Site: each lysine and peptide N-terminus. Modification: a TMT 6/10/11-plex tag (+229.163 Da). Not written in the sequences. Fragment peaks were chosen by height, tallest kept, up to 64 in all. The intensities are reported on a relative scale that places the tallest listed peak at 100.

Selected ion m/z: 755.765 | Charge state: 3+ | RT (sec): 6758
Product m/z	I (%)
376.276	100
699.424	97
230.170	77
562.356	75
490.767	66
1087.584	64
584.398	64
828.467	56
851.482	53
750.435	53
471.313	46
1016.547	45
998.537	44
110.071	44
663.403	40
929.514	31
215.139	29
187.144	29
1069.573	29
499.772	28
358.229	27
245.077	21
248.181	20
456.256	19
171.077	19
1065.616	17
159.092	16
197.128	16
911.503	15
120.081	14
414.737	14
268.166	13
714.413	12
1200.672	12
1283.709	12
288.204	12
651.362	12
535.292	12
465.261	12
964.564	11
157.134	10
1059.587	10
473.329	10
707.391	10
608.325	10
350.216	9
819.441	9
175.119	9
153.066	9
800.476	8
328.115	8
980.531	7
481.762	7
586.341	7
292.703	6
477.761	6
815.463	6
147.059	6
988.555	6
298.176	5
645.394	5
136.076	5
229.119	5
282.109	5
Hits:
1. QLLDETSAITLTSTWK, 0.99
Modified residues: only the fixed ones | Chemical formula: C96[13C]8H171N21[15N]2O32 | Explained intensity: 72% | Bond coverage: 15 of 15 | Taxon: Homo sapiens
Matched peaks: 376.28: y1, 699.42: b4, 230.17: intact tag, 562.36: y2, 1087.58: b8, 584.40: b3, 828.47: b5, 851.48: y5, 750.44: y4, 471.31: b2, 1016.55: b7, 998.54: b7-H2O, 663.40: y3, 929.51: b6, 215.14: internal IT, 187.14: internal IT-CO, 1069.57: b8-H2O, 358.23: b1, 245.08: internal DE, 1065.62: y7, 159.09: Imm-W, 197.13: internal IT-H2O, 911.50: b6-H2O, 1200.67: b9, 1283.71: b10-H2O, 964.56: y6, 1059.59: a8, 800.48: a5, 988.56: a7, 645.39: y3-H2O, 229.12: internal LD

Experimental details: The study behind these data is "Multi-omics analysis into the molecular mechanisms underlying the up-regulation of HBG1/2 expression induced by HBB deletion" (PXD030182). The sample was sourced from Homo sapiens. Cleaved with trypsin. Instrument: LTQ Orbitrap, HCD.